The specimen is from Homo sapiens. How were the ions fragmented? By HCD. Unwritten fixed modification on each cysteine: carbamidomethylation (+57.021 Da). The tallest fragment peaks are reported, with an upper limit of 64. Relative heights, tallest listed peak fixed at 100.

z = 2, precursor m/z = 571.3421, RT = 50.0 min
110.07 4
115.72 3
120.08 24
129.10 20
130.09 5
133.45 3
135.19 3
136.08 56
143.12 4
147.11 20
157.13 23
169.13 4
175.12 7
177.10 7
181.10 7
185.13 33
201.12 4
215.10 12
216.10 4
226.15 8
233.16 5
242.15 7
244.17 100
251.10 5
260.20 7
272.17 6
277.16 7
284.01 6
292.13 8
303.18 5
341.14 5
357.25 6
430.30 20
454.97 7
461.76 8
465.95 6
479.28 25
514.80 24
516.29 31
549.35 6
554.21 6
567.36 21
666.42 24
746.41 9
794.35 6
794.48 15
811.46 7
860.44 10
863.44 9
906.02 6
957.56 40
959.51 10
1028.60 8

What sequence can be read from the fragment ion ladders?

Precursor m/z 571.3421, charge 2+, neutral mass 1140.670 Da.

Reading the y ions from the C-terminus, with water plus a proton (19.018) as the start:
y1 147.11: +128.09 = K
y2 260.20: +113.09 = L/I
y4 430.30: +170.10 = possibly A + V, or G + L/I
y5 567.36: +137.06 = H
y6 666.42: +99.06 = V
y7 794.48: +128.06 = Q
y8 957.56: +163.08 = Y
y9 1028.60: +71.04 = A
Between the last y ion and the whole peptide (MH+): 113.08 = L/I

These steps get as far as LAYQVH<gap 170.10>LK, leaving the gaps open. L stands for leucine or isoleucine, which have the same mass.

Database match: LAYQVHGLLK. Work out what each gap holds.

170.10 Da is GL, whose residues add up to 170.106.
Whole peptide: calculated 1140.666 Da, measured 1140.670.

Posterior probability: 99%
Explained peaks:
147.11 → y1+
260.20 → y2+
430.30 → y4+
567.36 → y5+
666.42 → y6+
794.48 → y7+
957.56 → y8+
479.28 → y8++
1028.60 → y9+
514.80 → y9++
185.13 → b2+
129.10 → y1-H2O+
130.09 → y1-NH3+
157.13 → a2+
292.13 → int(YQ)
110.07 → immonium H
136.08 → immonium Y